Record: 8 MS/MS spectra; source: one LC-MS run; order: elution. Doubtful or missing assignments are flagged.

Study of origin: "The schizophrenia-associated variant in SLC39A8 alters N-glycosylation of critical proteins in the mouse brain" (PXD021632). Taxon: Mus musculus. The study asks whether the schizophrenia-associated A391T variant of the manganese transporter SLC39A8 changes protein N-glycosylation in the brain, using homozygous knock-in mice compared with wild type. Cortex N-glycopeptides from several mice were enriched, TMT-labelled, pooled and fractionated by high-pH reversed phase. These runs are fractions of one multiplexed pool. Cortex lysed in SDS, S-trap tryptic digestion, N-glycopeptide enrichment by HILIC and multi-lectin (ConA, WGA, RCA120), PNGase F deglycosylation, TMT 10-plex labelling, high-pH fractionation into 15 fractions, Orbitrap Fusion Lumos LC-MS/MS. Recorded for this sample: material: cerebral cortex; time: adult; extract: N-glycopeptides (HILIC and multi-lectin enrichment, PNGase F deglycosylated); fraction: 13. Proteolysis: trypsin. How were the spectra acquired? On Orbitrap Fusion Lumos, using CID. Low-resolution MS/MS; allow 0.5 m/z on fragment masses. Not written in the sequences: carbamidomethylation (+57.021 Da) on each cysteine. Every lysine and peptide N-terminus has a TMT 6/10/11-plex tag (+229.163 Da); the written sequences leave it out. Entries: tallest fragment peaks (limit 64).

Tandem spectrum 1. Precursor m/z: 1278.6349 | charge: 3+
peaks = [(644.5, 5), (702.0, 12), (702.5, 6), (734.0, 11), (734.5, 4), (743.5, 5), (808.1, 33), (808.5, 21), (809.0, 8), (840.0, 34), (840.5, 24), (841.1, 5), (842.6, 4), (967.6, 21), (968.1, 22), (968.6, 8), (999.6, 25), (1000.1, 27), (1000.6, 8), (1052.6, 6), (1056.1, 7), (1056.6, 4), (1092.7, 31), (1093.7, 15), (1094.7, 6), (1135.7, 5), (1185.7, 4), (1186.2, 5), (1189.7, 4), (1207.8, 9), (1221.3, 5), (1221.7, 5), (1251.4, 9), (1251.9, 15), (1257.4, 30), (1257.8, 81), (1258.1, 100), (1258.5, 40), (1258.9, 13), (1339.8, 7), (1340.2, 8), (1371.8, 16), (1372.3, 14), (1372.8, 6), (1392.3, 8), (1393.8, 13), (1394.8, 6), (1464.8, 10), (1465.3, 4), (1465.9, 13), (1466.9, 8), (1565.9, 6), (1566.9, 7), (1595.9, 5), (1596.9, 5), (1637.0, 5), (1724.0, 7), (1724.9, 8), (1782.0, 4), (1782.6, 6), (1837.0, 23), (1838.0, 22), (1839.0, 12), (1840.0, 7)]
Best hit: EGGTM[Oxidation]ALFGKPDFGN[Deamidated]ISATAGEN[Deamidated]YSVVSWVPR 0.95
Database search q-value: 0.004
Source protein: Neural cell adhesion molecule L1 (L1cam, P11627)
Position in protein: 1008-1039
Protein's organism: Mus musculus
Ion assignments:
644.5  y5
734.0  b10²⁺
743.5  y6
840.0  b12²⁺
842.6  y7
967.6  y18-H2O²⁺
999.6  b15²⁺
1052.6  b8
1056.1  b16²⁺
1092.7  y9
1093.7  y9 M+1
1185.7  b19²⁺
1189.7  y10-H2O
1207.8  y10
1221.3  b20²⁺
1371.8  b23²⁺
1393.8  y12
1394.8  y12 M+1
1464.8  y13
1465.3  y25²⁺
1565.9  y14
1566.9  y14 M+1
1595.9  b27²⁺
1637.0  y15
1724.0  y16
1724.9  y16 M+1
1782.0  b30²⁺
1837.0  y17
1838.0  y17 M+1

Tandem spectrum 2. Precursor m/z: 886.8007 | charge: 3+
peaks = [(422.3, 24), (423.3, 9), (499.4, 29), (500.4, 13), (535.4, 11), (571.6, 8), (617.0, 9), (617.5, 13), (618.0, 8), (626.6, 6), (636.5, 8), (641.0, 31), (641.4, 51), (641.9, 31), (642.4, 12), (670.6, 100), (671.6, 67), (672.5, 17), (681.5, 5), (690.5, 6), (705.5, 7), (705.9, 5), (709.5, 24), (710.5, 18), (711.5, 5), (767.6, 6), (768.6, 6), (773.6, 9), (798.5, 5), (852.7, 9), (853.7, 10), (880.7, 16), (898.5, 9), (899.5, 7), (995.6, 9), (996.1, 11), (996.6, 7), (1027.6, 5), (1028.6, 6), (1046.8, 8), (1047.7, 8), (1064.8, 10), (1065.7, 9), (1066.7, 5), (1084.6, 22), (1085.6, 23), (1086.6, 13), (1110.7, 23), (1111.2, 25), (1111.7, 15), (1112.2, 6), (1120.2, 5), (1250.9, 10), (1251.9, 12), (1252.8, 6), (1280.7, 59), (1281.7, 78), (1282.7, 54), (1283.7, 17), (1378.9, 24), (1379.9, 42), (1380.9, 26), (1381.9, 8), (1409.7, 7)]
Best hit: VELVPLPSWQPVGEN[Deamidated]FTLSCR 0.95
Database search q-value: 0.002
Source protein: Intercellular adhesion molecule 5 (Icam5, Q60625)
Position in protein: 123-143
Protein's organism: Mus musculus
Ion assignments:
422.3  y3
423.3  y3 M+1
535.4  y4
571.6  b3
636.5  y5
641.0  y11²⁺
670.6  b4
767.6  b5
852.7  a6
880.7  b6
898.5  y7
1027.6  y8
1046.8  b8-H2O
1064.8  b8
1084.6  y9
1250.9  b9
1280.7  y11
1378.9  b10

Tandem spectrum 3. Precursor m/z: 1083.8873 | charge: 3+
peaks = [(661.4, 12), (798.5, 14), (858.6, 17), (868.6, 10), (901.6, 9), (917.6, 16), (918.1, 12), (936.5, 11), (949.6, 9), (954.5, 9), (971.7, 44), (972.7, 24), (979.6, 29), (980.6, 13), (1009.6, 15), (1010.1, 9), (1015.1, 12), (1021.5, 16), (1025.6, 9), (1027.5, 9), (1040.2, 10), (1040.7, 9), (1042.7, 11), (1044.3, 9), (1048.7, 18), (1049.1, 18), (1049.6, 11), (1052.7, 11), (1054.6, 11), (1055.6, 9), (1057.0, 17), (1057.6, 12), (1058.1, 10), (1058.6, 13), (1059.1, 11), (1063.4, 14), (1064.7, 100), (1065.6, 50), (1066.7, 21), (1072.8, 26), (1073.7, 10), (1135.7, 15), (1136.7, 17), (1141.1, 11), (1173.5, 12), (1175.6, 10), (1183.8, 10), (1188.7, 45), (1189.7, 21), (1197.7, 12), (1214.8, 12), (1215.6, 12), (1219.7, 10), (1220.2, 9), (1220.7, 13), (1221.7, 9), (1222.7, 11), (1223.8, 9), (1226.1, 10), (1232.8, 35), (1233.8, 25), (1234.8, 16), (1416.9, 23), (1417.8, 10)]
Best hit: VLN[Deamidated]STLITCPSPGALSNASAPVDFFIN[Deamidated]GR 0.65; or VLN[Deamidated]STLITCPSPGALSN[Deamidated]ASAPVDFFINGR 0.20
Localization is not certain.
Source protein: Plexin-D1 (Plxnd1, Q3UH93)
Position in protein: 1118-1146
Protein's organism: Mus musculus
Ion assignments under the best match:
858.6  b6
917.6  y18²⁺
971.7  b7
972.7  b7 M+1
1009.6  y20²⁺
1057.6  b19²⁺
1065.6  y9
1066.7  y9 M+1
1072.8  b8
1073.7  b8 M+1
1136.7  y10
1214.8  b9-H2O
1232.8  b9
1233.8  b9 M+1
1416.9  b11
1417.8  b11 M+1

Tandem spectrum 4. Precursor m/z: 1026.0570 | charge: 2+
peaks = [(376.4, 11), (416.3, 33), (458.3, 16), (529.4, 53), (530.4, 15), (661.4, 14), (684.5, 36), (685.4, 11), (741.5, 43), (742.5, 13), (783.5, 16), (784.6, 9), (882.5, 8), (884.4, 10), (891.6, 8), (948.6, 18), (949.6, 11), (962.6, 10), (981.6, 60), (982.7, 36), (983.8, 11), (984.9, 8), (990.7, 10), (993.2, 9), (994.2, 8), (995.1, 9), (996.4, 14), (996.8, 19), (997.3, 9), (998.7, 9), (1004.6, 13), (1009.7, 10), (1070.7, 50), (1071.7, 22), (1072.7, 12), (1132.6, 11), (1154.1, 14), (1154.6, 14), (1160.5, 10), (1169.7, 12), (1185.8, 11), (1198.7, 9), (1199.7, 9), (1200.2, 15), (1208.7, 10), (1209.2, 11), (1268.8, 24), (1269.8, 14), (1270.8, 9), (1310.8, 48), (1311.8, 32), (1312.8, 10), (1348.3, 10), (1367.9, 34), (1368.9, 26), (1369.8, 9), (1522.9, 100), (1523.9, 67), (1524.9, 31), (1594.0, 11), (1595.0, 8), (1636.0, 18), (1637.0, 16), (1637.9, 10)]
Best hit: WLPN[Deamidated]LTDVVVPEPWR 0.98
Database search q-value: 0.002
Source protein: Four-jointed box protein 1 (Fjx1, Q8BQB4)
Position in protein: 245-259
Protein's organism: Mus musculus
Ion assignments:
416.3  b1
458.3  y3
529.4  b2
530.4  b2 M+1
684.5  y5
685.4  y5 M+1
741.5  b4
742.5  b4 M+1
783.5  y6
784.6  y6 M+1
882.5  y7
981.6  y8
982.7  y8 M+1
1070.7  b7
1071.7  b7 M+1
1169.7  b8
1268.8  b9
1269.8  b9 M+1
1310.8  y11
1311.8  y11 M+1
1367.9  b10
1368.9  b10 M+1
1522.9  y13
1523.9  y13 M+1
1594.0  b12
1595.0  b12 M+1
1636.0  y14
1637.0  y14 M+1

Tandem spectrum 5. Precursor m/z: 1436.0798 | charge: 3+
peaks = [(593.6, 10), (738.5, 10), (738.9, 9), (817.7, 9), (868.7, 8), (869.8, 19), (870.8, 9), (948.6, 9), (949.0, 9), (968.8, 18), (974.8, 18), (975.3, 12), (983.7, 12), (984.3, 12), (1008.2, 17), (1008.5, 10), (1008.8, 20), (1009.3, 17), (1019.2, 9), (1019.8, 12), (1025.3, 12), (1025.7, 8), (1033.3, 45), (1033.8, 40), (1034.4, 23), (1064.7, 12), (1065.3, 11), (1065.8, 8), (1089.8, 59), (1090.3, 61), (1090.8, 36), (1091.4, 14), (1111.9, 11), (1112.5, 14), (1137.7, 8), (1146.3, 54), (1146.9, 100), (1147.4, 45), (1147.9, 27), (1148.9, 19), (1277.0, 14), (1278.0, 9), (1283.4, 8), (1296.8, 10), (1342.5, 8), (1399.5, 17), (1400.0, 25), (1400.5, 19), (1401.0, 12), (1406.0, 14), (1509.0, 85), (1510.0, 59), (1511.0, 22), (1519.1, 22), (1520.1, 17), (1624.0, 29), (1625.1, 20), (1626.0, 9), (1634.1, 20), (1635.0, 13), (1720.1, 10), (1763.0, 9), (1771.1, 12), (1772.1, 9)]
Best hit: HLEEPLSLQELDTSSGVLLPFFDPDTNIVYLCGK selected as M+1 0.80; or HLEEPLSLQ[Deamidated]ELDTSSGVLLPFFDPDTNIVYLCGK 0.10
Deamidation and a 13C precursor both add about 1 Da.
Source protein: Coronin-1A (Coro1a, O89053)
Position in protein: 254-287
Protein's organism: Mus musculus
Ion assignments under the best match:
593.6  y3
738.5  b4
817.7  b12²⁺ or b5-H2O
869.8  y5
870.8  y5 M+1
948.6  b6
968.8  y6
983.7  b16²⁺
1008.2  y15²⁺
1033.3  b17²⁺
1064.7  y16²⁺ or y7-NH3
1089.8  b18²⁺
1112.5  y17-H2O²⁺
1146.3  b19²⁺
1277.0  b9
1278.0  b9 M+1
1296.8  y9
1399.5  b23²⁺
1406.0  b10
1509.0  y11
1510.0  y11 M+1
1519.1  b11
1520.1  b11 M+1
1624.0  y12
1625.1  y12 M+1
1634.1  b12
1635.0  b12 M+1
1771.1  y13
1772.1  y13 M+1

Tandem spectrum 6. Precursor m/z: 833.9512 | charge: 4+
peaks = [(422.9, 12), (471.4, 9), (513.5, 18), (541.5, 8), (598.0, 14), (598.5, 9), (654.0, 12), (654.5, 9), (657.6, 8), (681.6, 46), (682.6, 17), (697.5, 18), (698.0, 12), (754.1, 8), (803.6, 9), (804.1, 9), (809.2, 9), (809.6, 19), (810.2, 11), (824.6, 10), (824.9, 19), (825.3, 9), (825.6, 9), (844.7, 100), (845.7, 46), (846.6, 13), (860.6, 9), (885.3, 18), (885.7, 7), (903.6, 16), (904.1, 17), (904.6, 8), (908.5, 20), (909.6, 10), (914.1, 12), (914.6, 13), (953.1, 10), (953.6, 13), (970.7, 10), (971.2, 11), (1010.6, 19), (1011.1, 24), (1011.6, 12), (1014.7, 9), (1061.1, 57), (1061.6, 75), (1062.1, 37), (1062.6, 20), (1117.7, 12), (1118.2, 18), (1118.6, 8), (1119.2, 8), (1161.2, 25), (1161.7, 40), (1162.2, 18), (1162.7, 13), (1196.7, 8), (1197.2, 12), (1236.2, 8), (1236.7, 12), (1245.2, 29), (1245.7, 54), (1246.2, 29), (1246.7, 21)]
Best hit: VALPAYPASLTDVSLVLSELRPN[Deamidated]DSGVYR 0.85
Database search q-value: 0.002
Source protein: Brevican core protein (Bcan, Q61361)
Position in protein: 107-135
Protein's organism: Mus musculus
Ion assignments:
513.5  b3
681.6  b5
682.6  b5 M+1
754.1  y13²⁺
803.6  y14²⁺
844.7  b6
845.7  b6 M+1
903.6  y16²⁺
908.5  y8
909.6  y8 M+1
914.1  b16²⁺
953.1  y17²⁺
970.7  b17²⁺
1010.6  y18²⁺
1061.1  y19²⁺
1117.7  y20²⁺
1161.2  y21²⁺
1196.7  y22²⁺
1236.2  y23-H2O²⁺
1245.2  y23²⁺

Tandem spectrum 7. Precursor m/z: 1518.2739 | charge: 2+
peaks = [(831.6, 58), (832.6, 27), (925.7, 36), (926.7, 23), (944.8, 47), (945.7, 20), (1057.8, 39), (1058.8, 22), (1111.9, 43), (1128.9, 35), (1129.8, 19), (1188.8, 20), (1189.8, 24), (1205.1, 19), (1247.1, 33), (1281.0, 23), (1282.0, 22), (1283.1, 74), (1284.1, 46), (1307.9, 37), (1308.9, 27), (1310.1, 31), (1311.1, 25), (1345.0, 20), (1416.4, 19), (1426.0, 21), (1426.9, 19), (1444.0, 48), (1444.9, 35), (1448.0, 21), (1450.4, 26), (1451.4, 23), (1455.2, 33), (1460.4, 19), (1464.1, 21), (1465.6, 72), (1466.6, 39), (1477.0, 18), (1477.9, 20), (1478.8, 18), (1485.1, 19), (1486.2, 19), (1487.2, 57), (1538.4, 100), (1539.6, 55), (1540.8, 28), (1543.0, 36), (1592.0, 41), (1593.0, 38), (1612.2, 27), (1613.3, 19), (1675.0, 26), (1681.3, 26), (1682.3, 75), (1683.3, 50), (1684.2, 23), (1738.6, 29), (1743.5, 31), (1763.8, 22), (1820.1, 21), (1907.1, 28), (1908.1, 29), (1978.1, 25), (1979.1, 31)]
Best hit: QTSVADLLASFNDQSTSDYLVVYLR selected as M+1 0.70; or QTSVADLLASFN[Deamidated]DQSTSDYLVVYLR 0.15
Deamidation and a 13C precursor both add about 1 Da.
Source protein: Ubiquitin thioesterase OTUB1 (Otub1, Q7TQI3)
Position in protein: 152-176
Protein's organism: Mus musculus
Ion assignments under the best match:
831.6  b6
832.6  b6 M+1
925.7  y7
944.8  b7
945.7  b7 M+1
1057.8  b8
1058.8  b8 M+1
1128.9  b9
1129.8  b9 M+1
1345.0  b11-H2O
1444.0  y12
1444.9  y12 M+1
1477.0  b12
1477.9  b12 M+1
1592.0  b13
1593.0  b13 M+1
1820.1  y15
1907.1  y16
1978.1  y17
1979.1  y17 M+1

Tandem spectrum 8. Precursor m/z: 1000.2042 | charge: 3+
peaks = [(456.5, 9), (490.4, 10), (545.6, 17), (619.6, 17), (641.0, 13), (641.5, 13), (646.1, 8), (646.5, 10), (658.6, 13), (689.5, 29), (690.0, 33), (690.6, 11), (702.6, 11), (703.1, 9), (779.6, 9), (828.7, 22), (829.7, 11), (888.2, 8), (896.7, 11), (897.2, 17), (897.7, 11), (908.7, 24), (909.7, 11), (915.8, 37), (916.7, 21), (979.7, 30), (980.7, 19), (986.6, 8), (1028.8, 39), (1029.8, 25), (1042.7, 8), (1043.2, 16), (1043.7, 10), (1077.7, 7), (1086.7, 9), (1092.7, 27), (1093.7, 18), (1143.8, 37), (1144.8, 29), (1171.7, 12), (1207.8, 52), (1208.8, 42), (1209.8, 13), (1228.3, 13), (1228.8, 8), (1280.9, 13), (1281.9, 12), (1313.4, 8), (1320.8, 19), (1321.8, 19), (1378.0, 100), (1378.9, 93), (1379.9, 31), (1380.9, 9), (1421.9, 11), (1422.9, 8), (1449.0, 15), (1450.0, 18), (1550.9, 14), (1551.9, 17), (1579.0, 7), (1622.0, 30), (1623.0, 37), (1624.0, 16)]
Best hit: LLYCEALN[Deamidated]LTEAPHN[Deamidated]LSGLLGLSLR 0.95
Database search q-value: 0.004
Source protein: Leucine-rich repeat transmembrane neuronal protein 1 (Lrrtm1, Q8K377)
Position in protein: 49-73
Protein's organism: Mus musculus
Ion assignments:
456.5  b2
545.6  y5
619.6  b3
641.0  y12²⁺
658.6  y6
689.5  y13²⁺
779.6  b4
828.7  y8
829.7  y8 M+1
896.7  y17²⁺
908.7  b5
909.7  b5 M+1
915.8  y9
916.7  y9 M+1
979.7  b6
980.7  b6 M+1
1028.8  y10
1029.8  y10 M+1
1042.7  b16²⁺
1092.7  b7
1093.7  b7 M+1
1143.8  y11
1144.8  y11 M+1
1207.8  b8
1208.8  b8 M+1
1280.9  y12
1281.9  y12 M+1
1320.8  b9
1321.8  b9 M+1
1378.0  y13
1378.9  y13 M+1
1421.9  b10
1422.9  b10 M+1
1449.0  y14
1550.9  b11
1551.9  b11 M+1
1622.0  b12
1623.0  b12 M+1